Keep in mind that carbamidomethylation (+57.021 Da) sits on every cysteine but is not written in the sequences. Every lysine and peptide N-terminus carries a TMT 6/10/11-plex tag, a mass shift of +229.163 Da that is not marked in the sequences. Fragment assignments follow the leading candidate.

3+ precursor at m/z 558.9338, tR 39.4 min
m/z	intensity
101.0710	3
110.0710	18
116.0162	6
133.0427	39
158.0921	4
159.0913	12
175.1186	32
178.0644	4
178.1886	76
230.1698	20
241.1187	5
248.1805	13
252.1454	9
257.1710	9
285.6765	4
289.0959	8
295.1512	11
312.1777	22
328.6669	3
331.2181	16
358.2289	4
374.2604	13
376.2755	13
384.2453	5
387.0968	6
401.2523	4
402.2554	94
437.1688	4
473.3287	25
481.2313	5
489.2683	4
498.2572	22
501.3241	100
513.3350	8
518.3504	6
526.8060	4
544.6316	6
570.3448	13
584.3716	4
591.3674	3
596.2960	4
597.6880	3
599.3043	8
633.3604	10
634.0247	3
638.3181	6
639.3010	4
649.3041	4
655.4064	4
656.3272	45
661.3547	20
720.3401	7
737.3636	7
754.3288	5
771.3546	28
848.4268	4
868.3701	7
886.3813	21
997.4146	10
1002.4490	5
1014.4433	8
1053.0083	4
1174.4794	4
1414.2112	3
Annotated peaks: imm. Q (101.0710); imm. H (110.0710); imm. C(cam) (133.0427); y1-NH3 (158.0921); imm. W (159.0913); y1 (175.1186); intact tag (230.1698); y3-NH3++ (241.1187); int. CQ (289.0959); y2-NH3 (295.1512); y2 (312.1777); y5++ (328.6669); b1 (331.2181); a2 (374.2604); b2-H2O (384.2453); b2 (402.2554); a3 (473.3287); y3-NH3 (481.2313); y3 (498.2572); b3 (501.3241); y4 (599.3043); a4 (633.3604); y5-H2O (638.3181); y5-NH3 (639.3010); y5 (656.3272); b4 (661.3547); y6-NH3 (754.3288); y6 (771.3546); y7-H2O (868.3701); y7 (886.3813); y8-NH3 (997.4146); b7-NH3 (1002.4490); y8 (1014.4433); y9 (1174.4794)
Top hit: TAVCQDDGTWHR
Match confidence: confident, 99%
Could also be: nothing close
Modifications: only the fixed ones
Elemental formula: C67[13C]4H108N21[15N]O23S
Calculated monoisotopic mass: 1673.7783 Da
Error: +0.8 ppm
Explained intensity: 72%
Backbone bonds with an ion: 11 of 11
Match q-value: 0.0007
Protein match: Complement C1r subcomponent (C1R, P00736)
Residues: 355-366
Observed mass: 1673.780 Da
Specificity: one end was not made by the enzyme

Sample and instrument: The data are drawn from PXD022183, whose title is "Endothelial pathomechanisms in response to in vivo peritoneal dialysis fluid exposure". The material is from Homo sapiens. enzyme=trypsin. Measured on Q Exactive (HCD).